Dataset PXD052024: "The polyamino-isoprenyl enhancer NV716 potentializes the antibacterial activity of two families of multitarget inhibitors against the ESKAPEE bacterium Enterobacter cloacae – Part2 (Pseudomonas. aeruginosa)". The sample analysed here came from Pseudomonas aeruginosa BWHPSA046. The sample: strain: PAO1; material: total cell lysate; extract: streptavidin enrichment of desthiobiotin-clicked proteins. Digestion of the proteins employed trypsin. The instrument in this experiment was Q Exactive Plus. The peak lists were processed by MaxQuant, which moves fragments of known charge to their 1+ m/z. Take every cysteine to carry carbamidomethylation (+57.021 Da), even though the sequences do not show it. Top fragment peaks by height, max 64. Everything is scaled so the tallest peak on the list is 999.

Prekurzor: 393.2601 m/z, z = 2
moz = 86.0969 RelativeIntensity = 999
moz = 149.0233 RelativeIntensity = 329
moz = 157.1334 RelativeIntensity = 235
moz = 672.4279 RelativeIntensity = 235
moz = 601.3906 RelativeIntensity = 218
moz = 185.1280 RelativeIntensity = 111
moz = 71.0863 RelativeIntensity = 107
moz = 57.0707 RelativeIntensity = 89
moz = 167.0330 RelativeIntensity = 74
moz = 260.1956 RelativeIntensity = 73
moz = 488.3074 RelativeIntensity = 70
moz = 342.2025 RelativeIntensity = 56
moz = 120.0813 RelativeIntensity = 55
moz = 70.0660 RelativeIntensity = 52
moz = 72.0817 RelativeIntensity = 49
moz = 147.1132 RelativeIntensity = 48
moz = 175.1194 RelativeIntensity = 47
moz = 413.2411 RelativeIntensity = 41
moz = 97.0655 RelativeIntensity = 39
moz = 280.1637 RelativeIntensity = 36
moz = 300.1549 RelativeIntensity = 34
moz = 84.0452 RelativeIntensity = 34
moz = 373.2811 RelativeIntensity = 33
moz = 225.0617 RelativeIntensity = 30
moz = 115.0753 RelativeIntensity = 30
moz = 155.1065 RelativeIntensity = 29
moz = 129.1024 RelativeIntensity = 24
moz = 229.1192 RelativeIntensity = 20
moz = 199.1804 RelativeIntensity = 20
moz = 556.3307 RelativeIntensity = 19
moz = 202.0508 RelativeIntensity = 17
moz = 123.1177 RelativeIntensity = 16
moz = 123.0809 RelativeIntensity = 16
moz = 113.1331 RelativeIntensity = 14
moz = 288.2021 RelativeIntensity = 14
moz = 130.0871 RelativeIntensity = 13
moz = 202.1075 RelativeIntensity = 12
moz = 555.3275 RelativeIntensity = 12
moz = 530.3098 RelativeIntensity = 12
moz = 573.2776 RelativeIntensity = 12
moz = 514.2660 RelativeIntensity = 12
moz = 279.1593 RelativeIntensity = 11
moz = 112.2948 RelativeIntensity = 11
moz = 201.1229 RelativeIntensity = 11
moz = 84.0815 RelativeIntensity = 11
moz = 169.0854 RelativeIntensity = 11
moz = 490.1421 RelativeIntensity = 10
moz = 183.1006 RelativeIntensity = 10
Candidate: LAIDILK
Estimated confidence: confident, 99%
Modified residues: none
Molecular formula: C37H68N8O10
Precursor mass error: -0.2 ppm
Share of listed intensity explained: 64%
Cleavages seen: 6 of 6
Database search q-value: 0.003
Protein: tRNA 2-selenouridine synthase (selU, Q9I382)
Protein's organism: Pseudomonas aeruginosa
Assignments: Imm-K-NH3 (84.0815), Imm-L/I (86.0969), y1-H2O (129.1024), y1-NH3 (130.0871), y1 (147.1132), a2 (157.1334), b2 (185.1280), int. ID-CO (201.1229), int. ID (229.1192), y2 (260.1956), int. AID (300.1549), int. IDI (342.2025), y3 (373.2811), b4 (413.2411), y4 (488.3074), y5 (601.3906), y6 (672.4279)